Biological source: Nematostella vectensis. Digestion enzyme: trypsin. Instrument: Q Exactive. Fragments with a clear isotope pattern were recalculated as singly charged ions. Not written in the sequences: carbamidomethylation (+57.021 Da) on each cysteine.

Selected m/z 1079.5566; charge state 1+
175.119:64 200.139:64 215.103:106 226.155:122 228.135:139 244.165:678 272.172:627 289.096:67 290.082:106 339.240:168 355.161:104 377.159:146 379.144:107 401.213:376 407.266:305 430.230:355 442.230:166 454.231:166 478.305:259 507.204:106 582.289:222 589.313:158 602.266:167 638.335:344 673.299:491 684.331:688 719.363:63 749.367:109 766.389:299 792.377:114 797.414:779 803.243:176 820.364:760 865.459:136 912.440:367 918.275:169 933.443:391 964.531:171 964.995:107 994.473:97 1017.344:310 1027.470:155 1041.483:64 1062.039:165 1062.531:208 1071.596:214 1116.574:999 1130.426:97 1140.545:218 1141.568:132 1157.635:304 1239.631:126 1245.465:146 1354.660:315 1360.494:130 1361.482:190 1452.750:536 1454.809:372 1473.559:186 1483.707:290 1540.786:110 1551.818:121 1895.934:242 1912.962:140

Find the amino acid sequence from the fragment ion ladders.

The precursor, m/z 1079.5566 with charge state 1+, has neutral mass 1078.549 Da.

For the y series, read from the C-terminus and start from water plus a proton (19.018):
y ion 407.266: +388.248 = an unresolved gap
y ion 478.305: +71.039 = A
y ion 638.335: +160.030 = C(+57.02)
y ion 766.389: +128.054 = Q
y ion 865.459: +99.070 = V
y ion 964.531: +99.072 = V
From the last y ion to the whole peptide (MH+): 115.03 = D

With a proton (1.007) as the starting point, the b ladder from the N-terminus reads:
b2 215.103: +214.096 = tentatively D + V, order unknown
b4 442.230: +227.127 = tentatively A + R, or L/I + N, or Q + V, order unknown
b5 602.266: +160.036 = C(+57.02)
b6 673.299: +71.033 = A
b7 820.364: +147.065 = F
b8 933.443: +113.079 = L/I
From the last b ion to the whole peptide (MH+ - H2O): 128.10 = K

This spectrum was matched to DVVQCAFIK, which has a computed mass of 1078.548 Da. Telling L from I takes more than these masses.

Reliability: 99%
Fragment matches:
m/z 215.103: b2
m/z 379.144: CAF internal
m/z 407.266: y3
m/z 442.230: b4
m/z 478.305: y4
m/z 507.204: QCAF internal
m/z 602.266: b5
m/z 638.335: y5
m/z 673.299: b6
m/z 749.367: y6-17
m/z 766.389: y6
m/z 792.377: a7
m/z 820.364: b7
m/z 865.459: y7
m/z 933.443: b8
m/z 964.531: y8
m/z 1062.531: precursor-17